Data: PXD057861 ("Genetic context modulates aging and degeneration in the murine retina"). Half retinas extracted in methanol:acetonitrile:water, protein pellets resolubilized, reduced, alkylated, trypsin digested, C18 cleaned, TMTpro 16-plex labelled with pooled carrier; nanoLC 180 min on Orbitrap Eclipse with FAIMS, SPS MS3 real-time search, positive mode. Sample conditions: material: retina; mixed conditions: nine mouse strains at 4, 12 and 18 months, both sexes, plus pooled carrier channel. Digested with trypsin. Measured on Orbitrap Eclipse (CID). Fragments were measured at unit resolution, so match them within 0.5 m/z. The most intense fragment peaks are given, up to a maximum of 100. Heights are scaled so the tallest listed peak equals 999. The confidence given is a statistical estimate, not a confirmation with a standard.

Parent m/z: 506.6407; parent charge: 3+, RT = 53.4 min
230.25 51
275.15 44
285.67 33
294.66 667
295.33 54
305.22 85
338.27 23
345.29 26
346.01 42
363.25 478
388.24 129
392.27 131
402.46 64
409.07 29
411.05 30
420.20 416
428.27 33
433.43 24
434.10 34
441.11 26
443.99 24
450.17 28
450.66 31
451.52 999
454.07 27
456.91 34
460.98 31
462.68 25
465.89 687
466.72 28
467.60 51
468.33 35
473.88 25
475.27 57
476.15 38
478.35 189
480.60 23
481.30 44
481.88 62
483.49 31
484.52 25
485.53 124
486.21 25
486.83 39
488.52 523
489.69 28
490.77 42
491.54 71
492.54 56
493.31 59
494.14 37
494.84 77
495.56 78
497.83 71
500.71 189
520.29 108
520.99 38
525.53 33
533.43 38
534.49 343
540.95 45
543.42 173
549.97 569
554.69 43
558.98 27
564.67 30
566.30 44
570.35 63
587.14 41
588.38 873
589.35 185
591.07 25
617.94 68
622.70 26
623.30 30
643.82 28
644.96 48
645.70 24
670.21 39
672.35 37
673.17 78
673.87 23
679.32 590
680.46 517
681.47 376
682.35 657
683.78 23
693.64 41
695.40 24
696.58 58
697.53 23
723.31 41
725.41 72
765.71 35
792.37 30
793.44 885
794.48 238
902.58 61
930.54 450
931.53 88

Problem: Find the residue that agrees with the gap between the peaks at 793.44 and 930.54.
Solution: The peaks are 137.10 apart, matching histidine (H) with residue mass 137.06.

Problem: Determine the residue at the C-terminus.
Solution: K, that is, lysine.

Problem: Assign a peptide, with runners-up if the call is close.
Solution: [TMTpro]-DLFLHHK[TMTpro] - 99%

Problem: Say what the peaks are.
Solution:
294.66 → y2++
363.25 → y3++
388.24 → b4-H2O++
392.27 → a1
420.20 → b1
451.52 → y1
465.89 → b5++
500.71 → prec-H2O+++
534.49 → b6++
549.97 → y6++
588.38 → y2
589.35 → y2 isotope
725.41 → y3
793.44 → b4
794.48 → b4 isotope
930.54 → b5
931.53 → b5 isotope